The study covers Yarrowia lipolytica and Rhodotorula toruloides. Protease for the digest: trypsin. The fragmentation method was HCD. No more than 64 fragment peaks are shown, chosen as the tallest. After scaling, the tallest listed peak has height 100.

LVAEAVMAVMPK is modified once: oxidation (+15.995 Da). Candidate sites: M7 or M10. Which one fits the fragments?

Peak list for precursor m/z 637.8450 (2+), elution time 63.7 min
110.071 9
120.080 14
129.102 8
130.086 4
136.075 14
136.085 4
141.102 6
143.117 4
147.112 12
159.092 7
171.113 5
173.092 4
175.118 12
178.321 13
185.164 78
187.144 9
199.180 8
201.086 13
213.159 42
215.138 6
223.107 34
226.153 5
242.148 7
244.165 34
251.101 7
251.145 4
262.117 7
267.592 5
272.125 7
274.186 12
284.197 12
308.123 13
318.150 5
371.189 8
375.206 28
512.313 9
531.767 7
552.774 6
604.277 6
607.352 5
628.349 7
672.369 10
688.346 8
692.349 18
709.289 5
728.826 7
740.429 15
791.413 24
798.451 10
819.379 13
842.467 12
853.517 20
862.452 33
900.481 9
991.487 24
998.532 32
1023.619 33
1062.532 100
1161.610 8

The modification is assigned to M7: LVAEAVM[+15.9949]AVMPK. ion(s): y_3 at 375.206 and b_9 at 900.481 | fits: M7 | does not fit: M10.

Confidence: 98%
Labelled peaks: y_1-H2O (129.10); y_1-NH3 (130.09); int(VA-CO) (143.12); y_1 (147.11); int(VA) (171.11); int(AE-CO) (173.09); a_2 (185.16); int(AE) (201.09); b_2 (213.16); y_2-H2O (226.15); y_2 (244.17); int(AEA) (272.13); b_3 (284.20); int(VAEA) (371.19); y_3 (375.21); y_10++ (531.77); y_6-CH4SO (628.35); y_6 (692.35); y_7 (791.41); y_8-CH4SO (798.45); y_8 (862.45); b_9 (900.48); y_9 (991.49); y_10-CH4SO (998.53); y_10 (1062.53); y_11 (1161.61)